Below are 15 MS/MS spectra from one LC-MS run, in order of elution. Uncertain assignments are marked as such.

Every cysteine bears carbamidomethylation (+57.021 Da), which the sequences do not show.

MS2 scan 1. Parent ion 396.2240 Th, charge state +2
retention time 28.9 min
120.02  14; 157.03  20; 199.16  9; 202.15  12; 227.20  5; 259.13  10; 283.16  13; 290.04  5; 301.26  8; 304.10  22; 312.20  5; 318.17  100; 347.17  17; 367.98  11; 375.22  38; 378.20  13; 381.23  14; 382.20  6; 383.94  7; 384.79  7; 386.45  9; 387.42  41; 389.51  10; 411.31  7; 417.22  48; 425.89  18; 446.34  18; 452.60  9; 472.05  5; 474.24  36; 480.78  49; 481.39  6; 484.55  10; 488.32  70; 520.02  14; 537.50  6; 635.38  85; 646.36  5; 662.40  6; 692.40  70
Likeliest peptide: VGFAVGNK
Posterior probability: 0.99
Precursor mass error: -0.4 ppm | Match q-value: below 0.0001 | Organism: Staphylococcus aureus | Observed mass: 790.433 Da
Peak labels: [(120.02, "Imm-F"), (157.03, "b2"), (301.26, "y3-NH3"), (304.10, "b3"), (318.17, "y3"), (347.17, "a4 or y7(2+)"), (375.22, "b4"), (387.42, "precursor-H2O(2+)"), (417.22, "y4"), (474.24, "b5"), (488.32, "y5"), (635.38, "y6"), (692.40, "y7")]

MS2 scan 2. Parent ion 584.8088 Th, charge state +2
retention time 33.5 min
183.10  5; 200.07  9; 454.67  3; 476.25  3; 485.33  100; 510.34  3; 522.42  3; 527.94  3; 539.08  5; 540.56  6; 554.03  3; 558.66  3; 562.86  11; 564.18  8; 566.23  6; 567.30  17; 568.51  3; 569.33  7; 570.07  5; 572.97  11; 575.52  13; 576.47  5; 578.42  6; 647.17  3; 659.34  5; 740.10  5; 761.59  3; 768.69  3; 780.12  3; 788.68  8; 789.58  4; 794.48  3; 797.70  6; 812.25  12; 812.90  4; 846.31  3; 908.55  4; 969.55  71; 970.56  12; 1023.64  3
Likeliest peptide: AQPNVHFIDK
Posterior probability: 0.99
Precursor mass error: -0.5 ppm | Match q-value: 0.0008 | Organism: Staphylococcus aureus | Observed mass: 1167.603 Da
Peak labels: [(183.10, "b2-NH3"), (200.07, "b2"), (485.33, "y8(2+)"), (510.34, "b5"), (522.42, "y4"), (575.52, "precursor-H2O(2+)"), (647.17, "b6"), (659.34, "y5"), (794.48, "b7"), (969.55, "y8"), (970.56, "y8 isotope")]

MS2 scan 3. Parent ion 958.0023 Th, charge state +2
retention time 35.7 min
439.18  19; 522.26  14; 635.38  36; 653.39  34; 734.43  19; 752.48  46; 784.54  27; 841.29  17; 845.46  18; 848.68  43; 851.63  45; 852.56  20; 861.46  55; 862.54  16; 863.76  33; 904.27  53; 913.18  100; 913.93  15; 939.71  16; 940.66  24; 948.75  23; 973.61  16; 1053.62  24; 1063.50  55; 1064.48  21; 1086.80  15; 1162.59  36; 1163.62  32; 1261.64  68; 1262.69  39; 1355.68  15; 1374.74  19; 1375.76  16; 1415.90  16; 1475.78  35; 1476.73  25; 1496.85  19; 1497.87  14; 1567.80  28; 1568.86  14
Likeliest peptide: TSHITIVVSDGKEEAKEA selected as M+1
Posterior probability: 0.90
Observed mass: 1913.990 Da (M+1 peak)
Peak labels: [(439.18, "b4"), (522.26, "b5-H2O"), (635.38, "b6-H2O"), (653.39, "b6"), (734.43, "b7-H2O"), (752.48, "b7"), (784.54, "b15(2+)"), (848.68, "b16(2+)"), (851.63, "b8"), (852.56, "b8 isotope"), (861.46, "y8"), (862.54, "y8 isotope"), (863.76, "y16(2+)"), (913.18, "b17(2+)"), (948.75, "precursor-H2O(2+)"), (1053.62, "b10"), (1063.50, "y10"), (1064.48, "y10 isotope"), (1162.59, "y11"), (1163.62, "y11 isotope"), (1261.64, "y12"), (1262.69, "y12 isotope"), (1374.74, "y13"), (1375.76, "y13 isotope"), (1475.78, "y14"), (1476.73, "y14 isotope"), (1496.85, "b14"), (1497.87, "b14 isotope"), (1567.80, "b15"), (1568.86, "b15 isotope")]

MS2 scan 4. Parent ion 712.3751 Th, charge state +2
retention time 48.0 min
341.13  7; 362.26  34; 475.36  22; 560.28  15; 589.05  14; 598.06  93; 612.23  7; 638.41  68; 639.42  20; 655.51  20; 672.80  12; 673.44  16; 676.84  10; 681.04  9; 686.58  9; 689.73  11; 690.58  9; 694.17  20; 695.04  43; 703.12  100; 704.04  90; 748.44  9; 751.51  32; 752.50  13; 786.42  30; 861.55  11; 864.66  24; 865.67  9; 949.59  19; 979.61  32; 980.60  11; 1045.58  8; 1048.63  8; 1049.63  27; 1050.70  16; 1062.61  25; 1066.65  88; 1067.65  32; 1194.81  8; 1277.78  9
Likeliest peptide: NDKSDLIYISQK
Posterior probability: 0.99
Precursor mass error: +0.1 ppm | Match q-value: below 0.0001 | Organism: Staphylococcus aureus | Observed mass: 1422.736 Da
Peak labels: [(341.13, "b3-NH3"), (362.26, "y3"), (475.36, "y4"), (560.28, "b5"), (589.05, "y10-H2O(2+)"), (598.06, "y10(2+)"), (638.41, "y5"), (639.42, "y5 isotope"), (655.51, "y11(2+) or b6-H2O"), (673.44, "b6"), (703.12, "precursor-H2O(2+)"), (751.51, "y6"), (752.50, "y6 isotope"), (786.42, "b7"), (864.66, "y7"), (865.67, "y7 isotope"), (949.59, "b8"), (979.61, "y8"), (980.60, "y8 isotope"), (1045.58, "b9-NH3"), (1048.63, "y9-H2O"), (1049.63, "y9-NH3"), (1050.70, "y9-NH3 isotope"), (1062.61, "b9"), (1066.65, "y9"), (1067.65, "y9 isotope"), (1194.81, "y10"), (1277.78, "b11")]

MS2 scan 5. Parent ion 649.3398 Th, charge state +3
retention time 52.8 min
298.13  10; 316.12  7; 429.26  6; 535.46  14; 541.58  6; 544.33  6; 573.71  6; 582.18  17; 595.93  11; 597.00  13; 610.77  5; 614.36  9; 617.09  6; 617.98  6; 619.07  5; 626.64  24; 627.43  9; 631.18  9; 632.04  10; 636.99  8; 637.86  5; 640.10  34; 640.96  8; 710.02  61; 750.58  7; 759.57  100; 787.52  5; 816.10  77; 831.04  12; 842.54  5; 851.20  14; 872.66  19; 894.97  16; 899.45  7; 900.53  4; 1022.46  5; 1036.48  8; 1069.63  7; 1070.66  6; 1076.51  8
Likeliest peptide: DSLLVIDSEKNDKNEVK
Posterior probability: 0.99
Precursor mass error: -1.5 ppm | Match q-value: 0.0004 | Organism: Staphylococcus aureus | Observed mass: 1944.998 Da
Peak labels: [(298.13, "b3-H2O"), (316.12, "b3"), (429.26, "b4"), (582.18, "y15(3+)"), (595.93, "y10(2+)"), (710.02, "y12(2+)"), (750.58, "y13-H2O(2+)"), (759.57, "y13(2+)"), (816.10, "y14(2+)"), (851.20, "b15(2+)"), (872.66, "y15(2+)")]

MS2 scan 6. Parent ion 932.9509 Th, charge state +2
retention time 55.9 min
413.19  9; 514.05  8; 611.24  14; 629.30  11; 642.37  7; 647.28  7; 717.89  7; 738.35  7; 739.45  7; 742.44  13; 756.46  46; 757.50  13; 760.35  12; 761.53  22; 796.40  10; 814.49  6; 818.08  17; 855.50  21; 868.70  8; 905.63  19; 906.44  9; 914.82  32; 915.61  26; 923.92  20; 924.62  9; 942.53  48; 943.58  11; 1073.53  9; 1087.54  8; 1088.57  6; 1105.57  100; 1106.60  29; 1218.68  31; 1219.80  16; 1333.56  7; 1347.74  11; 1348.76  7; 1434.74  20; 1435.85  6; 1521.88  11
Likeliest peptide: ETLSSEIYSVNQTEHK
Posterior probability: 0.99
Precursor mass error: +1.2 ppm | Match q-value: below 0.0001 | Organism: Staphylococcus aureus | Observed mass: 1863.887 Da
Peak labels: [(413.19, "y3 or b4-H2O"), (629.30, "b6-H2O"), (642.37, "y5"), (647.28, "b6"), (717.89, "y12(2+)"), (738.35, "y6-H2O"), (742.44, "b7-H2O"), (756.46, "y6"), (757.50, "y6 isotope"), (760.35, "b7"), (761.53, "y13(2+)"), (818.08, "y14(2+)"), (855.50, "y7"), (868.70, "y15(2+)"), (905.63, "b8-H2O"), (906.44, "b8-H2O isotope"), (923.92, "precursor-H2O(2+)"), (942.53, "y8"), (943.58, "y8 isotope"), (1087.54, "y9-H2O"), (1105.57, "y9"), (1106.60, "y9 isotope"), (1218.68, "y10"), (1219.80, "y10 isotope"), (1333.56, "b12-H2O"), (1347.74, "y11"), (1348.76, "y11 isotope"), (1434.74, "y12"), (1521.88, "y13")]

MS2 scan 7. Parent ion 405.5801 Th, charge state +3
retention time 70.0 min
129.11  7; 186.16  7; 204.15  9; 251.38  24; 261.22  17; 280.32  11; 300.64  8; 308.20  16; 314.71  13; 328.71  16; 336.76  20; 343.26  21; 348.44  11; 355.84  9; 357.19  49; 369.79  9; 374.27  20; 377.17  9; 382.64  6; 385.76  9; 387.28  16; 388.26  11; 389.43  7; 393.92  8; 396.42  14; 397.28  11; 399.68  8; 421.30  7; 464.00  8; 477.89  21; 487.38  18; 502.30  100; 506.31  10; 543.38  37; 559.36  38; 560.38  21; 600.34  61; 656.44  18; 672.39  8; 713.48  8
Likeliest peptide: TRDINKLINK
Posterior probability: 0.98
Precursor mass error: +3.5 ppm | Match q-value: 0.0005 | Observed mass: 1213.718 Da
Peak labels: [(129.11, "y1-H2O"), (261.22, "y2"), (300.64, "b5(2+)"), (308.20, "y5(2+)"), (355.84, "b6-H2O(2+)"), (374.27, "y3"), (399.68, "precursor-H2O(3+)"), (421.30, "b7(2+)"), (477.89, "b8(2+)"), (487.38, "y4"), (600.34, "b5")]

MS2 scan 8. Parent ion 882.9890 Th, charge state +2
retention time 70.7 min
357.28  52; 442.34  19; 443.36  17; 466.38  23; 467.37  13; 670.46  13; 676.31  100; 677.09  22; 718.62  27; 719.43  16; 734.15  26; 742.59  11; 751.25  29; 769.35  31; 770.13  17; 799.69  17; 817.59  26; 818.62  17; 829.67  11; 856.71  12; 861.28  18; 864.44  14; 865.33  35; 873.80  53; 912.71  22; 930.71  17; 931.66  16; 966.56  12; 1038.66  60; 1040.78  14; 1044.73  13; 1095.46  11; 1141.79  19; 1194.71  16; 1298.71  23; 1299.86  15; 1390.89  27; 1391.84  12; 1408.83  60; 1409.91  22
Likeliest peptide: TYSNSATKIEVTIPLK
Posterior probability: 0.99
Precursor mass error: -2.0 ppm | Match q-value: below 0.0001 | Organism: Staphylococcus aureus | Observed mass: 1763.963 Da
Peak labels: [(357.28, "y3"), (466.38, "b4"), (670.46, "y6"), (751.25, "y14(2+)"), (799.69, "y7"), (873.80, "precursor-H2O(2+)"), (912.71, "y8"), (966.56, "b9"), (1040.78, "y9"), (1095.46, "b10"), (1141.79, "y10"), (1194.71, "b11"), (1390.89, "b13-H2O"), (1408.83, "b13"), (1409.91, "b13 isotope")]

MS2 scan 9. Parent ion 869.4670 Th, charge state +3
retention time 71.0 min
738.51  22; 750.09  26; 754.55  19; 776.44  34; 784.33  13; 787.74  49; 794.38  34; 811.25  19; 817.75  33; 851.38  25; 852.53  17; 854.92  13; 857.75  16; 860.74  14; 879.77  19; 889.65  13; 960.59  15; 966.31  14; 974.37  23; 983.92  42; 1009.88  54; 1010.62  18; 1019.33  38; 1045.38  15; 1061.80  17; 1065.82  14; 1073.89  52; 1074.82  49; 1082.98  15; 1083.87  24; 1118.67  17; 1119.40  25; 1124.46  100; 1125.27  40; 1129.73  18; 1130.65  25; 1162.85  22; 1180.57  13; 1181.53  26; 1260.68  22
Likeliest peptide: GVTLAQASSKDSDIATTATKVELATK
Posterior probability: 0.90
Precursor mass error: -0.7 ppm | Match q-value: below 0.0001 | Organism: Staphylococcus aureus | Observed mass: 2605.379 Da
Peak labels: [(817.75, "y24(3+)"), (889.65, "y8"), (960.59, "y9"), (974.37, "b20(2+) or y19-H2O(2+)"), (983.92, "y19(2+)"), (1019.33, "y20(2+)"), (1061.80, "y10"), (1082.98, "y21(2+)"), (1118.67, "y22(2+)"), (1162.85, "y11"), (1180.57, "b24(2+)"), (1260.68, "b13")]

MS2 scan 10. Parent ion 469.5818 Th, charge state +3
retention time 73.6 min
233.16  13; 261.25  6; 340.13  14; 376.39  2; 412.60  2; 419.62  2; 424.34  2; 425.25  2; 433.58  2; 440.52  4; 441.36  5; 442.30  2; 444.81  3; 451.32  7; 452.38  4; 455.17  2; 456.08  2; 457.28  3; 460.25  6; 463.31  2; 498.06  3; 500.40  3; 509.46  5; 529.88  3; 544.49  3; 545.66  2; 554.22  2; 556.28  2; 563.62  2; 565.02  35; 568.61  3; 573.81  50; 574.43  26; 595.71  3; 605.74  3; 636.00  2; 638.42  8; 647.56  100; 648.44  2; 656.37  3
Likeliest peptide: IFEEHLSAYGIK
Posterior probability: 0.99
Precursor mass error: -0.4 ppm | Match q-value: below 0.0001 | Organism: Staphylococcus aureus | Observed mass: 1405.724 Da
Peak labels: [(233.16, "a2"), (261.25, "b2"), (340.13, "y9(3+)"), (444.81, "y8(2+)"), (509.46, "y9(2+)"), (565.02, "y10-H2O(2+)"), (573.81, "y10(2+)"), (647.56, "y11(2+)"), (656.37, "b5")]

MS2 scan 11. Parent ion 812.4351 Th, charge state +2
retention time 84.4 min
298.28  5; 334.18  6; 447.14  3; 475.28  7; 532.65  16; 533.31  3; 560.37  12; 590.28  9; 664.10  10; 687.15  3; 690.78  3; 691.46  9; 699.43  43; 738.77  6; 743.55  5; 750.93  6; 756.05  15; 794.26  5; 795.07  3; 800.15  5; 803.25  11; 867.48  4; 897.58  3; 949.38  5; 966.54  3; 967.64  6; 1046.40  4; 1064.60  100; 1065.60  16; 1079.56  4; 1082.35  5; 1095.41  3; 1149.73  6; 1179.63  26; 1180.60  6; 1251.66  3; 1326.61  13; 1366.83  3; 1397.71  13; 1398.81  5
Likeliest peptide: ILAFDPYLTDEKAK
Posterior probability: 0.99
Precursor mass error: +0.0 ppm | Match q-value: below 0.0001 | Organism: Staphylococcus aureus | Observed mass: 1622.856 Da
Peak labels: [(298.28, "b3"), (475.28, "y4"), (532.65, "y9(2+) or a5"), (560.37, "b5"), (590.28, "y5"), (664.10, "y11(2+)"), (691.46, "y6"), (699.43, "y12(2+)"), (756.05, "y13(2+)"), (803.25, "precursor-H2O(2+)"), (967.64, "y8"), (1064.60, "y9"), (1065.60, "y9 isotope"), (1149.73, "b10"), (1179.63, "y10"), (1180.60, "y10 isotope"), (1326.61, "y11"), (1397.71, "y12"), (1398.81, "y12 isotope")]

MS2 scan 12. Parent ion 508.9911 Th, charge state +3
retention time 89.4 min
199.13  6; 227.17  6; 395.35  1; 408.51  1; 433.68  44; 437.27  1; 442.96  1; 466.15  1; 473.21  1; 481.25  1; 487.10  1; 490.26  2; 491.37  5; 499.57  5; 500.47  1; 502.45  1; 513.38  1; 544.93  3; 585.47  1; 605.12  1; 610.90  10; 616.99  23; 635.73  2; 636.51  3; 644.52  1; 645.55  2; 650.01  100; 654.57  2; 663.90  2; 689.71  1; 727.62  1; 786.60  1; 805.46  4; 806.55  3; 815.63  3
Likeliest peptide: ILPLPHIIDIPKR
Posterior probability: 0.60
Observed mass: 1523.951 Da
Peak labels: [(199.13, "a2"), (227.17, "b2"), (433.68, "y11(3+)"), (544.93, "y9(2+)"), (650.01, "y11(2+)")]

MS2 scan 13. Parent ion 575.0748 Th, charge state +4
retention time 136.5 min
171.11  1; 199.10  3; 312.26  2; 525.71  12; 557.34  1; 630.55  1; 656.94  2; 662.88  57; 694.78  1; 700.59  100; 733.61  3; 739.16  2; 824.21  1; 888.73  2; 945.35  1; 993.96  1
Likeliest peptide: VVLPLEGLIDMDKEISRLEK
Posterior probability: 0.90
Precursor mass error: -0.5 ppm | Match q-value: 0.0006 | Organism: Staphylococcus aureus | Observed mass: 2296.270 Da
Peak labels: [(199.10, "b2"), (312.26, "b3"), (525.71, "b10(2+)"), (662.88, "y17(3+)"), (700.59, "y18(3+)"), (733.61, "y19(3+)"), (888.73, "y15(2+)")]

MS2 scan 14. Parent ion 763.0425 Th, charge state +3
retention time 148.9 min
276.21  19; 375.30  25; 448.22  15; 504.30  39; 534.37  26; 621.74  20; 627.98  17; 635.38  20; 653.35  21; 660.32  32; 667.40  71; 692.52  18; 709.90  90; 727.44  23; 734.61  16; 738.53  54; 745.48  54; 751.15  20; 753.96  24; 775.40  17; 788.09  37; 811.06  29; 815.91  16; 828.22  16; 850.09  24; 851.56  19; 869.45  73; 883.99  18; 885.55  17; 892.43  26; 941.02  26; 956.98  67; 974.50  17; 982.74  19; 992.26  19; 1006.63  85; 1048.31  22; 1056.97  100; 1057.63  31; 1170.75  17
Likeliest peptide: EFRELVDEVGMLMAYEVTR
Posterior probability: 0.99
Precursor mass error: +1.4 ppm | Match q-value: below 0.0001 | Organism: Staphylococcus aureus | Observed mass: 2286.106 Da
Peak labels: [(276.21, "y2"), (375.30, "y3"), (504.30, "y4"), (635.38, "y11(2+)"), (653.35, "b11(2+)"), (667.40, "y5"), (709.90, "b12(2+)"), (738.53, "y6"), (775.40, "b13(2+)"), (811.06, "b14(2+)"), (869.45, "y7"), (892.43, "b15(2+)"), (956.98, "b16(2+)"), (1056.97, "b18(2+)"), (1170.75, "y10")]

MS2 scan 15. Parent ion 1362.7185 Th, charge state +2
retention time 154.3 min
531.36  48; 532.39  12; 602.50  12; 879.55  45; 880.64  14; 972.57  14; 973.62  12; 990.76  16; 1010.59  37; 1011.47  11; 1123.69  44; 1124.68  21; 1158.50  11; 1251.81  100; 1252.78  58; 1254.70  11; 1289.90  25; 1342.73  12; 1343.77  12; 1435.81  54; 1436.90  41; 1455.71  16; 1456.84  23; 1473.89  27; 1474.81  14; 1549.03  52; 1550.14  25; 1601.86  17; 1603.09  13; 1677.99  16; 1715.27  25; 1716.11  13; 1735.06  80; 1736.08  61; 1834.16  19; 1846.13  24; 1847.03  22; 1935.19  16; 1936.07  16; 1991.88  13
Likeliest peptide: SFINLSQTVGELAIQLMYNAPSSIK
Posterior probability: 0.99
Precursor mass error: +0.7 ppm | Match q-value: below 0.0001 | Organism: Staphylococcus aureus | Observed mass: 2723.422 Da
Peak labels: [(531.36, "y5"), (532.39, "y5 isotope"), (602.50, "y6"), (879.55, "y8"), (880.64, "y8 isotope"), (972.57, "b9-H2O"), (990.76, "b9"), (1010.59, "y9"), (1011.47, "y9 isotope"), (1123.69, "y10"), (1124.68, "y10 isotope"), (1251.81, "y11"), (1252.78, "y11 isotope"), (1289.90, "b12"), (1435.81, "y13"), (1436.90, "y13 isotope"), (1456.84, "b14-NH3"), (1473.89, "b14"), (1474.81, "b14 isotope"), (1549.03, "y14"), (1550.14, "y14 isotope"), (1601.86, "b15"), (1677.99, "y15"), (1735.06, "y16"), (1736.08, "y16 isotope"), (1834.16, "y17"), (1846.13, "b17"), (1847.03, "b17 isotope"), (1935.19, "y18"), (1936.07, "y18 isotope")]

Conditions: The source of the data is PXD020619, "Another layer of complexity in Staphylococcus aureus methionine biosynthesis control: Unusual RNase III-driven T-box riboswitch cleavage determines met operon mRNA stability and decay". Material from Staphylococcus aureus subsp. aureus str. Newman was analysed. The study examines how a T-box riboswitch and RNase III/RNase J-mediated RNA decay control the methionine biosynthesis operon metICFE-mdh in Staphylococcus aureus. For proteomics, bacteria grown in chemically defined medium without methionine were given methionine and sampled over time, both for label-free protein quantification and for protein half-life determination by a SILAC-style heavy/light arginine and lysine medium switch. Experimental condition: strain: Newman; material: cells; medium: chemically defined medium without methionine; treatment: methionine addition after methionine deprivation; dose: 10 mM methionine; time: 240 min after methionine addition; method: Orbitrap Elite, label-free. Enzymatic digestion was performed using trypsin. Frag. method: CID. The fragment scans are low resolution (about ±0.5 m/z).